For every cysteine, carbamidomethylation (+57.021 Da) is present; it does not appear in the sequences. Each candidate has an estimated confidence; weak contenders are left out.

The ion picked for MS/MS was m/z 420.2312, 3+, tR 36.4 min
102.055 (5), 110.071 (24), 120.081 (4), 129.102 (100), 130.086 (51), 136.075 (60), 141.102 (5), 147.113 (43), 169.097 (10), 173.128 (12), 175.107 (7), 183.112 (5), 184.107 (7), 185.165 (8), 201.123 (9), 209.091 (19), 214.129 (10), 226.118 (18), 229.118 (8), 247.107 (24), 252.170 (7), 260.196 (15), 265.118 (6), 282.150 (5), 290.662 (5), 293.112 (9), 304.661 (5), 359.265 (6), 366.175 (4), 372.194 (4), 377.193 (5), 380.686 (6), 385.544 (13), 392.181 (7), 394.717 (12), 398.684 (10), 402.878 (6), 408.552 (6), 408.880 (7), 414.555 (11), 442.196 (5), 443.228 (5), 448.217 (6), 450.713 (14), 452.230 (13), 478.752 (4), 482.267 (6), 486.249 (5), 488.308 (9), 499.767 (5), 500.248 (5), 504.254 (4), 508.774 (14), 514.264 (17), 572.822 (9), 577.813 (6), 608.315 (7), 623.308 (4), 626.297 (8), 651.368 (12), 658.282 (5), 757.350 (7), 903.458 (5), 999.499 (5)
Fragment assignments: 147.113 is y1 +K; 260.196 is y2 +L; 359.265 is y3 +V; 488.308 is y4 +E; 651.368 is y5 +Y; 394.717 is y6^2 +H; 903.458 is y7 +D; 452.230 is y7^2; 508.774 is y8^2 +L; 572.822 is y9^2 +K; 608.315 is b5; 304.661 is b5^2; 450.713 is b7^2 +YE; 500.248 is b8^2 +V; 129.102 is y1-H2O; 130.086 is y1-NH3; 443.228 is y7-H2O^2; 499.767 is y8-H2O^2; 226.118 is b2-NH3; 442.196 is b7-NH3^2; 414.555 is parent-NH3^3; 201.123 is int(LD-CO); 229.118 is int(LD); 265.118 is int(YE-CO); 293.112 is int(YE); 366.175 is int(LDH); 392.181 is int(YEV); 102.055 is immonium E; 110.071 is immonium H; 136.075 is immonium Y
Putative peptide: NKLDHYEVLK
Confidence: 0.99
Runners-up: none
Mods: none
Formula: C57H91N15O17
Monoisotopic mass: 1257.6717 Da
Precursor mass error: +0.0 ppm
Species: Marchantia polymorpha

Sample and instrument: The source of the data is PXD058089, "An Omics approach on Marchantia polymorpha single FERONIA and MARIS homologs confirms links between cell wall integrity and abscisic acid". This one is from Marchantia polymorpha. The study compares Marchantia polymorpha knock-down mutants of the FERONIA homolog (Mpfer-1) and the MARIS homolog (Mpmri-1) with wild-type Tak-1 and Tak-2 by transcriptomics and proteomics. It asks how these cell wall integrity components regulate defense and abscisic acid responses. Conditions of this sample: run type: fraction series; material: thallus with rhizoids; pooled conditions: Tak-1, Tak-2, Mpfer-1, Mpmri-1; extract: strong cation exchange fractionation; fraction: SCX fraction 8. The proteins underwent trypsin digestion. Instrument used: Q Exactive Plus. Fragmentation used: HCD.